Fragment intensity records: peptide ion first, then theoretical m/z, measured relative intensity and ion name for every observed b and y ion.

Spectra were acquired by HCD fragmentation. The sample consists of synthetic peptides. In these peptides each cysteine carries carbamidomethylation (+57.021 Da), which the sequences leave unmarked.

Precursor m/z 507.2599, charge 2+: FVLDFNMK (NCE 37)
147.113 <0.35> y1+
247.144 <0.55> b2+
278.153 <0.55> y2+
392.196 <0.48> y3+
539.265 <0.80> y4+
654.292 <0.49> y5+
767.376 <1.00> y6+
866.444 <0.14> y7+

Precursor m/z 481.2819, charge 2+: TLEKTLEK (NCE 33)
147.113 <0.31> y1+
215.139 <0.48> b2+
276.155 <0.13> y2+
309.695 <0.02> y5++
344.182 <0.11> b3+
374.216 <0.05> y6++
389.239 <0.16> y3+
430.758 <0.29> y7++
472.277 <0.32> b4+
490.287 <0.33> y4+
573.324 <0.08> b5+
618.382 <0.34> y5+
686.408 <0.04> b6+
747.425 <1.00> y6+
815.451 <0.04> b7+
860.509 <0.10> y7+

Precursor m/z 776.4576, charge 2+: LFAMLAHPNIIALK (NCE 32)
147.113 <0.42> y1+
260.197 <0.32> y2+
261.160 <0.62> b2+
331.234 <0.25> y3+
332.197 <0.78> b3+
444.318 <0.11> y4+
453.282 <0.08> y8++
463.237 <0.19> b4+
488.801 <0.04> y9++
498.260 <0.04> b9++
545.343 <0.09> y10++
554.802 <0.09> b10++
557.402 <0.02> y5+
576.321 <0.11> b5+
610.863 <0.12> y11++
611.344 <0.07> b11++
646.381 <0.36> y12++
647.359 <0.20> b6+
671.445 <0.07> y6+
719.916 <0.16> y13++
768.498 <1.00> y7+
784.417 <0.33> b7+
905.557 <0.48> y8+
976.594 <0.49> y9+
995.513 <0.12> b9+
1089.678 <0.28> y10+
1108.597 <0.31> b10+
1220.718 <0.11> y11+
1221.681 <0.19> b11+
1291.755 <0.18> y12+
1292.718 <0.35> b12+
1405.802 <0.07> b13+

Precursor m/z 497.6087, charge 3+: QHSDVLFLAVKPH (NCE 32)
156.077 <0.66> y1+
191.116 <0.06> y3++
253.130 <1.00> y2+
266.125 <0.10> b2+
276.169 <0.22> y5++
332.711 <0.28> y6++
381.224 <0.22> y3+
480.293 <0.17> y4+
551.330 <0.75> y5+
567.252 <0.30> b5+
664.414 <0.33> y6+
680.336 <0.43> b6+
811.482 <0.19> y7+
827.405 <0.23> b7+

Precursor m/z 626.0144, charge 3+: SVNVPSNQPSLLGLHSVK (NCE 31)
147.113 <0.08> y1+
187.108 <0.36> b2+
246.181 <0.02> y2+
301.151 <0.69> b3+
333.213 <0.07> y3+
400.219 <0.11> b4+
470.272 <0.09> y4+
525.819 <0.06> y10++
640.378 <0.17> y6+
646.870 <0.04> y12++
690.386 <0.05> y13++
738.912 <1.00> y14++
753.462 <0.10> y7+
788.446 <0.09> y15++
866.546 <0.03> y8+
953.578 <0.06> y9+
1050.631 <0.61> y10+
1178.689 <0.02> y11+
1292.732 <0.02> y12+
1379.764 <0.03> y13+
1476.817 <0.03> y14+

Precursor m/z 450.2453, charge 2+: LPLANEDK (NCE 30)
147.113 <0.05> y1+
211.144 <0.18> b2+
262.140 <0.12> y2+
324.228 <0.01> b3+
391.182 <0.03> y3+
393.703 <1.00> y7++
505.225 <0.10> y4+
576.262 <0.43> y5+
689.346 <0.46> y6+
786.399 <0.33> y7+

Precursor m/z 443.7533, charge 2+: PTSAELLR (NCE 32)
175.119 <0.15> y1+
199.108 <0.20> b2+
286.140 <0.02> b3+
288.203 <0.04> y2+
401.287 <0.12> y3+
486.219 <0.01> b5+
530.330 <0.11> y4+
599.304 <0.01> b6+
601.367 <0.18> y5+
688.399 <0.98> y6+
789.446 <1.00> y7+

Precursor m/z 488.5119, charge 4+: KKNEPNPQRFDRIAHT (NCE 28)
120.066 <0.70> y1+
129.102 <0.70> b2++
484.588 <0.70> y12+++
500.283 <0.20> b4+
565.617 <0.40> y14+++
608.315 <1.00> y15+++
611.327 <0.90> b15+++
620.831 <0.40> y10++
677.852 <0.20> y11++
726.379 <0.50> y12++
847.922 <0.20> y14++

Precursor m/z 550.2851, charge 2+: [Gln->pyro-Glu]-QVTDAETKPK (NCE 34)
147.113 <0.13> y1+
211.108 <0.18> b2+
244.166 <1.00> y2+
312.155 <0.35> b3+
337.198 <0.13> y6++
372.261 <0.18> y3+
394.711 <0.17> y7++
427.182 <0.41> b4+
445.235 <0.38> y8++
473.308 <0.34> y4+
494.769 <0.01> y9++
498.219 <0.14> b5+
602.351 <0.30> y5+
627.262 <0.03> b6+
673.388 <0.38> y6+
728.310 <0.02> b7+
788.415 <0.24> y7+
889.463 <0.09> y8+

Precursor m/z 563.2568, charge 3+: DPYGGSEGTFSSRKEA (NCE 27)
213.087 <0.18> b2+
339.182 <0.01> y6++
376.150 <0.10> b3+
412.717 <0.03> y7++
433.172 <0.04> b4+
463.241 <0.02> y8++
491.751 <0.06> y9++
556.273 <0.04> y10++
590.326 <0.03> y5+
599.789 <0.06> y11++
628.299 <0.23> y12++
656.810 <1.00> y13++
677.358 <0.08> y6+
738.342 <0.53> y14++
786.868 <0.01> y15++
824.426 <0.06> y7+
864.337 <0.01> b9+
925.474 <0.01> y8+
982.495 <0.03> y9+